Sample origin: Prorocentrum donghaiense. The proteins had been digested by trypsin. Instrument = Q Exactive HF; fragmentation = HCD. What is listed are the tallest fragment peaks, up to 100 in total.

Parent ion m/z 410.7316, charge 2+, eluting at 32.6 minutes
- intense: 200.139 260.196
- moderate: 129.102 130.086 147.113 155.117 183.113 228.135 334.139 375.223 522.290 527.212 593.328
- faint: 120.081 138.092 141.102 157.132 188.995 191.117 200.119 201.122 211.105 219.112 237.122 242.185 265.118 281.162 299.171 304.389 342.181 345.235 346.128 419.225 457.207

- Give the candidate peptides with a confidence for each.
  NLAFDIK
Confidence: 95%
Could also be: none close

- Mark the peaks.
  [(120.08, "immonium F"), (129.10, "y1-H2O"), (130.09, "y1-NH3"), (147.11, "y1"), (191.12, "AF-CO internal"), (200.14, "a2"), (211.11, "b2-NH3"), (219.11, "AF internal"), (228.14, "b2"), (242.19, "y2-H2O"), (260.20, "y2"), (281.16, "b3-H2O"), (299.17, "b3"), (334.14, "AFD internal"), (375.22, "y3"), (522.29, "y4"), (593.33, "y5")]

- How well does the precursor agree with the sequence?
  The calculated m/z is 410.7318, so the error is -0.5 ppm.

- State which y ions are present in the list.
  y1, y2, y3, y4 and y5.

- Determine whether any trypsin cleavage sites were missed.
  The peptide contains none.

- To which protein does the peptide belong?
  Uncharacterized protein (PCOR1329_LOCUS34421, A0ABN9T0N8, Prorocentrum cordatum), residues 64 to 70.